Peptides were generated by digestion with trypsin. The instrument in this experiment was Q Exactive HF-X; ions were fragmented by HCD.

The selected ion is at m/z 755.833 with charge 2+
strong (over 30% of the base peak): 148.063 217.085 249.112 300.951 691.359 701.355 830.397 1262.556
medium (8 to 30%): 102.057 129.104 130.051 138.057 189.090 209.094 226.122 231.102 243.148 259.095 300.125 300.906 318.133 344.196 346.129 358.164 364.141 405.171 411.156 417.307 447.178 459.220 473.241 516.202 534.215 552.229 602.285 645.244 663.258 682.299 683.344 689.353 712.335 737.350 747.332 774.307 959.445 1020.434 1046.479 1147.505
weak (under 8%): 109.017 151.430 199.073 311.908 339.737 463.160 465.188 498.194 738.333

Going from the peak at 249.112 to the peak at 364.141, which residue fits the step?
Taking the difference yields 115.029, in agreement with aspartate (D), residue mass 115.027.

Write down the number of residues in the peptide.
13 residues long.

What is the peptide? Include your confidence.
NKTEEVEESTDTE, 99%

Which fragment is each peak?
148.063 → y1
249.112 → y2
364.141 → y3
465.188 → y4
552.229 → y5
243.148 → b2
344.196 → b3
473.241 → b4
602.285 → b5
701.355 → b6
830.397 → b7
959.445 → b8
1046.479 → b9
1262.556 → b11
682.299 → b12(2+)
130.051 → y1-H2O
231.102 → y2-H2O
346.129 → y3-H2O
447.178 → y4-H2O
534.215 → y5-H2O
663.258 → y6-H2O
226.122 → b2-NH3
683.344 → b6-H2O
189.090 → ST internal
199.073 → ES-H2O internal
217.085 → ES internal
259.095 → EE internal
300.125 → EST-H2O internal
318.133 → EST internal
358.164 → EEV internal
102.057 → imm(E)